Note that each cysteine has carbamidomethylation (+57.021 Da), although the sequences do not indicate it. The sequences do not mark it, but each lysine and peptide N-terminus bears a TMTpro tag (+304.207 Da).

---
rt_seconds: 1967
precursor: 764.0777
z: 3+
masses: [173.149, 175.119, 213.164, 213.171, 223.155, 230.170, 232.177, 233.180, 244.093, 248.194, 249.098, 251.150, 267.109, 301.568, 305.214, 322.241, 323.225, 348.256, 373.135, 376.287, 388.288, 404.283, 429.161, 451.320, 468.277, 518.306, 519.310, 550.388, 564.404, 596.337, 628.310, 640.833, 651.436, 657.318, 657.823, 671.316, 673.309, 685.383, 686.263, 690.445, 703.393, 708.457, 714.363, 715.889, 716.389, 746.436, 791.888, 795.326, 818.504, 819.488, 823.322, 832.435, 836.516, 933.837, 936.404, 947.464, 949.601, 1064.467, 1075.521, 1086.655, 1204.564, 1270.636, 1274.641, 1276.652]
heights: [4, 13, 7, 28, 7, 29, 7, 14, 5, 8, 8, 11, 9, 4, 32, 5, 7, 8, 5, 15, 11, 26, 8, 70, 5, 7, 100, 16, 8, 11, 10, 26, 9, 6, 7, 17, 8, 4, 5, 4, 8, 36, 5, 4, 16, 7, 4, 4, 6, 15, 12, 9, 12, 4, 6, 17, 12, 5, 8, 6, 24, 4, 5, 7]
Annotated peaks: 451.32 y1, 550.39 y2, 651.44 y3, 708.46 y4, 836.52 y5, 949.60 y6, 1086.66 y7, 404.28 b1, 519.31 b2, 703.39 b4, 832.44 b5, 947.46 b6, 1075.52 b7, 1204.56 b8, 671.32 b9²⁺, 791.89 b11²⁺, 690.45 y4-H2O, 818.50 y5-H2O, 819.49 y5-NH3, 685.38 b4-H2O, 376.29 a1, 223.16 int. HL-CO, 244.09 int. DQ, 249.10 int. EH-H2O, 251.15 int. HL, 267.11 int. EH, 373.14 int. EDQ, 429.16 int. DPSE, 686.26 int. PSEDQE, 305.21 intact tag
Suggested sequence: VDPSEDQEHLQGTVK 99%
Modifications: only the fixed ones
Molecular formula: C86[13C]14H162N22[15N]4O34
Calculated mass: 2289.2098 Da
Matched intensity: 62%
Bonds covered: 13 of 14
Source protein: IQ motif containing E (Iqce, A0ABK0M2F5)
Protein positions: 515-529
Protein's organism: Rattus norvegicus

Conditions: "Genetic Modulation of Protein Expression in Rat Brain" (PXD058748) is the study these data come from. Organism: Rattus norvegicus. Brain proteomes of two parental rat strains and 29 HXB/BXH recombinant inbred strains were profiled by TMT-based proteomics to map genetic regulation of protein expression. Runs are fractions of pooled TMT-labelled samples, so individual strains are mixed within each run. The sample: material: whole brain. Enzyme used for proteolysis: trypsin. Data were collected with HCD fragmentation on Orbitrap Fusion.